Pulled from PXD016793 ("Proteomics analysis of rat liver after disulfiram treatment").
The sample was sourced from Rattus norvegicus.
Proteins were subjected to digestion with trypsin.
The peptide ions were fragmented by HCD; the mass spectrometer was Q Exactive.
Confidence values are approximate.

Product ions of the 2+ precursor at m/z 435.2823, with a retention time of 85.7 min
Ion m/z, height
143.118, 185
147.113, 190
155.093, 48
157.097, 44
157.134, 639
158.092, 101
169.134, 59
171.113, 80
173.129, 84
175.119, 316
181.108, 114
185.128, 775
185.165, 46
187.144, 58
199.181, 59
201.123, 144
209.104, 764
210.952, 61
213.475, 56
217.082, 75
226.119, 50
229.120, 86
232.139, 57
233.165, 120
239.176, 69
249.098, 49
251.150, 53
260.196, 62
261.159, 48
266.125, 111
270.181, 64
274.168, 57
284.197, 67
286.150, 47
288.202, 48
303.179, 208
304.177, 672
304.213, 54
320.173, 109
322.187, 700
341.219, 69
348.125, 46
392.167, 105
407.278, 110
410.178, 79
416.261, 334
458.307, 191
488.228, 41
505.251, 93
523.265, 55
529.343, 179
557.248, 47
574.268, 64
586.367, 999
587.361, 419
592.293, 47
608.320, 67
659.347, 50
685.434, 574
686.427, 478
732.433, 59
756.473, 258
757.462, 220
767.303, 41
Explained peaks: 586.367 = y6, 185.128 = b2, 157.134 = a2, 685.434 = y7, 416.261 = y4, 175.119 = y1, 756.473 = y8, 303.179 = y3, 143.118 = AV-CO internal, 529.343 = y5, 158.092 = y1-NH3, 171.113 = AV internal, 341.219 = b4, 284.197 = b3, 270.181 = VGL internal, 232.139 = y2, 286.150 = y3-NH3, 157.097 = VG internal
ID: LAVGLIAGR
P(correct): 99%
Formula: C39H72N12O10; Theoretical neutral mass: 868.5494 Da; Precursor mass error: +0.7 ppm; Cleavages seen: 8 of 8; Observed mass: 868.550 Da; Residues whose order the peaks leave open: none